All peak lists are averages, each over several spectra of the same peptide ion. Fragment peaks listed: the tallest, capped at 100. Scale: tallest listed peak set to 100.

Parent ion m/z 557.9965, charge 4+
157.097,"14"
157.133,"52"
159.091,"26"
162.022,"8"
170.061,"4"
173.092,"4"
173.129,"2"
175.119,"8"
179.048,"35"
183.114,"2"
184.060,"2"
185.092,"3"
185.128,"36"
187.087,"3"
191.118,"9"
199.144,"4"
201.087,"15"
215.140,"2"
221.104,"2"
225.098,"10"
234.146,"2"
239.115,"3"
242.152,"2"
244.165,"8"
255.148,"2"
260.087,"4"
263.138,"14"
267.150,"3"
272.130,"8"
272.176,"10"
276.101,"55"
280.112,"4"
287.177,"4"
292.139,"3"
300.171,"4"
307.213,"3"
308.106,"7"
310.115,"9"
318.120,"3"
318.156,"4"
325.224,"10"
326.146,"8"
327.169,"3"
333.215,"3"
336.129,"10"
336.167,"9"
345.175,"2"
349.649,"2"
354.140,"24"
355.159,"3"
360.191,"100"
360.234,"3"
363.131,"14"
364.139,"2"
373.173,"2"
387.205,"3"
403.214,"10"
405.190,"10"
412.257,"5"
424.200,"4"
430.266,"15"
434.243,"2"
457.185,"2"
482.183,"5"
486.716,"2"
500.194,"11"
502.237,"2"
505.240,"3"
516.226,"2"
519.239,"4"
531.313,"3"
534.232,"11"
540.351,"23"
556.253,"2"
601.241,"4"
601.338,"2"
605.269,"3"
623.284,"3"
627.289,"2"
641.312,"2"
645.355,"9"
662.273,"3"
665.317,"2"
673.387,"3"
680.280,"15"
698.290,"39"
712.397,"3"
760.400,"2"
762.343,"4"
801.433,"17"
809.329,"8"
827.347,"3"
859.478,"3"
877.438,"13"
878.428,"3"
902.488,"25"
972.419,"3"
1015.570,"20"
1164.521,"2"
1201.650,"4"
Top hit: LAFGDHVHC(cam)FFAEPTHSPC(cam) - very high
Molecular formula: C100H137N27O28S2 | Monoisotopic mass: 2227.9568 Da | Explained intensity: 39% | Source protein: D-serine dehydratase (dsdA, P00926) | Protein's organism: Escherichia coli | Order taken from the database: L1-A2, F3-H6, V7-H8, F10-A12
Peak annotations: 179.048 -> y1; 276.101 -> y2; 363.131 -> y3; 500.194 -> y4; 601.241 -> y5; 698.290 -> y6; 349.649 -> y6(2+); 827.347 -> y7; 185.128 -> b2; 641.312 -> b6; 877.438 -> b8; 519.239 -> b9(2+); 482.183 -> y4-H2O; 680.280 -> y6-H2O; 809.329 -> y7-H2O; 623.284 -> b6-H2O; 157.133 -> a2; 310.115 -> int. GDH; 318.156 -> int. PTH-H2O; 326.146 -> int. THS; 336.167 -> int. PTH; 457.185 -> int. FGDH; 534.232 -> int. HVHC(cam); 364.139 -> y3 M+1; 878.428 -> b8 M+1

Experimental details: The origin of the sample is Escherichia coli. Note that fragmentation was by HCD.